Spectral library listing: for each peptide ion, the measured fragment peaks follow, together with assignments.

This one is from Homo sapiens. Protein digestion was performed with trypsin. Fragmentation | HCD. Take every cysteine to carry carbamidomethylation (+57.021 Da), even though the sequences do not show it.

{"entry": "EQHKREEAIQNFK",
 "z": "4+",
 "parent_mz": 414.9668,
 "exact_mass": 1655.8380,
 "peak_list": [[110.071, 24, "immonium H"], [120.081, 44, "immonium F"], [129.066, 15], [129.102, 62, "y1-H2O"], [130.086, 27, "y1-NH3"], [147.113, 43, "y1"], [225.098, 7], [226.082, 7], [234.123, 16], [240.098, 9, "b2-H2O"], [258.108, 6, "b2"], [294.181, 30, "y2"], [321.498, 26], [344.976, 11], [359.193, 12], [376.195, 24], [377.156, 11, "b3-H2O"], [408.224, 28, "y3"], [481.744, 40], [490.749, 24], [495.741, 100, "b8-H2O++"], [504.746, 53, "b8++"], [519.255, 73, "y4-NH3"], [536.283, 22, "y4"], [552.283, 16, "b9-H2O++"], [614.326, 17], [649.366, 2, "y5"], [661.329, 2], [680.345, 2], [723.391, 3], [727.407, 4], [751.383, 17], [864.471, 5], [879.447, 2], [891.436, 1], [919.433, 2, "b7-H2O"], [937.450, 1, "b7"], [990.473, 3, "b8-H2O"], [1008.487, 4, "b8"], [1121.578, 2, "b9"], [1439.854, 1]]}
How sure: very strong, 99%

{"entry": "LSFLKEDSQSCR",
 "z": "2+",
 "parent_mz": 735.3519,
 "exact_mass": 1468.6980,
 "peak_list": [[110.071, 100], [120.081, 29, "immonium F"], [129.102, 99], [136.076, 35], [147.113, 16], [181.108, 32], [200.139, 9], [209.103, 71], [262.129, 9], [278.113, 13], [280.140, 10], [283.176, 18], [330.181, 16, "b3-H2O"], [345.177, 11], [348.192, 6, "b3"], [361.187, 4], [374.167, 5], [391.198, 4], [409.177, 32], [469.240, 6], [475.727, 8], [484.733, 8], [495.230, 5], [505.221, 11, "y8++"], [523.225, 47], [541.754, 13], [584.299, 11], [637.269, 10, "y5"], [673.363, 13], [677.299, 27], [678.813, 8, "y11++"], [694.326, 14], [737.347, 6], [752.297, 10, "y6"], [786.452, 5], [805.395, 9], [831.420, 30], [881.341, 29, "y7"], [895.419, 33], [926.500, 3], [944.506, 24], [950.447, 3], [979.527, 4], [980.527, 5], [1008.504, 26], [1009.419, 22], [1057.590, 5], [1065.473, 4], [1082.502, 4], [1104.498, 3, "y9-H2O"], [1121.588, 5], [1122.511, 8, "y9"], [1142.471, 3], [1171.635, 6], [1235.633, 6], [1243.526, 8], [1269.593, 3, "y10"], [1308.678, 1], [1334.698, 5], [1356.618, 2, "y11"], [1398.692, 4]]}
How sure: strong, 90%

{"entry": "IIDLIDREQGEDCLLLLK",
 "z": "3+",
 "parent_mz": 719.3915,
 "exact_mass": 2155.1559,
 "peak_list": [[110.071, 13], [120.081, 26], [129.102, 37, "y1-H2O"], [130.086, 12, "y1-NH3"], [147.113, 25, "y1"], [199.180, 100, "a2"], [201.123, 10, "ID-CO internal"], [227.175, 26, "b2"], [229.118, 8, "ID internal"], [242.186, 5, "y2-H2O"], [260.196, 24, "y2"], [342.202, 27, "b3"], [373.280, 13, "y3"], [387.207, 2, "CLL internal"], [389.144, 2], [427.291, 3, "a4"], [444.292, 1], [455.287, 3, "b4"], [486.364, 5, "y4"], [514.309, 3], [552.222, 2], [586.262, 3], [594.776, 5], [599.781, 2], [620.776, 5], [666.278, 8], [677.316, 7], [691.301, 4], [722.820, 8], [737.389, 7, "y12++"], [794.903, 9, "y13++"], [804.386, 7], [826.513, 4], [851.445, 15, "y14++"], [870.429, 6], [907.985, 17, "y15++"], [956.989, 6, "y16-NH3++"], [965.500, 62, "y16++"], [1022.042, 14, "y17++"], [1022.544, 20, "y17++ 13C"], [1056.495, 5], [1090.550, 4], [1096.535, 4], [1102.504, 1], [1103.442, 2], [1104.438, 2], [1171.517, 9], [1209.630, 3], [1216.524, 4], [1237.619, 2], [1240.541, 3], [1284.596, 2], [1324.650, 2], [1329.608, 5], [1331.548, 6], [1416.641, 2], [1442.693, 4], [1444.635, 10], [1529.728, 3, "a13"], [1555.780, 2], [1557.719, 12, "b13"], [1642.808, 3, "a14"], [1670.804, 9, "b14"], [1783.891, 4, "b15"]]}
How sure: very strong, 99%

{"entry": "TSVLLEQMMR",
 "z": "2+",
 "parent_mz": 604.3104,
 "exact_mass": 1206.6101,
 "peak_list": [[110.071, 30], [120.081, 77], [129.102, 40], [136.076, 39], [175.119, 27, "y1"], [189.087, 25, "b2"], [215.139, 19, "LE-CO internal"], [219.149, 10], [243.134, 14, "LE internal"], [258.108, 12, "EQ internal"], [270.145, 53, "b3-H2O"], [288.155, 21, "b3"], [300.192, 4, "SVL internal"], [306.161, 5, "y2"], [334.176, 5], [358.208, 4], [373.245, 3, "a4"], [383.228, 4, "b4-H2O"], [401.239, 8, "b4"], [437.200, 7, "y3"], [476.272, 2], [489.304, 4], [496.314, 2, "b5-H2O"], [536.755, 4], [537.255, 5], [542.329, 4], [565.258, 21, "y4"], [568.262, 3], [575.340, 3], [674.424, 6], [688.298, 10], [688.800, 14], [694.300, 64, "y5"], [753.319, 4], [761.440, 11], [773.361, 2], [779.435, 2], [790.361, 3, "y6-NH3"], [802.466, 5], [807.384, 100, "y6"], [852.457, 5], [874.524, 5], [920.469, 92, "y7"], [947.501, 7], [950.541, 6], [964.535, 4], [965.539, 8], [1019.537, 26, "y8"], [1021.573, 2], [1037.585, 1], [1075.462, 1], [1094.600, 6], [1106.569, 5, "y9"], [1169.613, 1]]}
How sure: very strong, 99%